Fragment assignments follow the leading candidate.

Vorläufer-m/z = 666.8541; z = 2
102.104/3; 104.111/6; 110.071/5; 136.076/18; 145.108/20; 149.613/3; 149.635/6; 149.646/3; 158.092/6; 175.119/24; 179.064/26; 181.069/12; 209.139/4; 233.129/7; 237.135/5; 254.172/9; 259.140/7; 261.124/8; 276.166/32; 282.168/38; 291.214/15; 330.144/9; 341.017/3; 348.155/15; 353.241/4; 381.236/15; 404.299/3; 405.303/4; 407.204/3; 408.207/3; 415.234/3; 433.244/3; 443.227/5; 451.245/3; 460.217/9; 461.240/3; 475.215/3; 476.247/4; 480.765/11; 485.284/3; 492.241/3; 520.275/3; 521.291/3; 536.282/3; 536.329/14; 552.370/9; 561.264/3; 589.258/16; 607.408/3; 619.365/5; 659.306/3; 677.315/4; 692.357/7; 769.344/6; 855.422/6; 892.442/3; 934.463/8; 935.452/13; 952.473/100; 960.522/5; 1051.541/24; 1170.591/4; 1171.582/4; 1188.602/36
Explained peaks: 175.119 y1 +R, 276.166 y2 +T, 492.241 y4 +SE, 692.357 y6 +SL, 855.422 y7 +Y, 952.473 y8 +P, 1051.541 y9 +V, 282.168 b1 +(+144.10)-H, 381.236 b2 +V, 158.092 y1-NH3, 259.140 y2-NH3, 475.215 y4-NH3, 934.463 y8-H2O, 935.452 y8-NH3, 520.275 b8-H2O^2+, 254.172 a1, 353.241 a2, 233.129 int PY-CO, 261.124 int PY, 330.144 int PYS-H2O, 348.155 int PYS, 461.240 int PYSL, 677.315 int PYSLSE, 110.071 imm H, 136.076 imm Y, 145.108 whole tag
Leading candidate: (+144.10)-HVPYSLSETR (99%)
Modified residues: an iTRAQ 4-plex tag on the N-terminus | Molecular formula: C56[13C]3H93N16[15N]O18 | Precursor error: -1.4 ppm | Matched intensity: 60% | Bonds covered: 7 of 9 | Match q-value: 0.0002 | Order taken from the database: S5-L6, S7-E8

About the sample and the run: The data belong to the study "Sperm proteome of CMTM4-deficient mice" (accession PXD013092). The sample under study is from Mus musculus. Conditions of this sample: material: sperm; itraq mix: Cmtm4 knockout and wild type. The digestion used trypsin. Measurements were performed with Q Exactive as the instrument.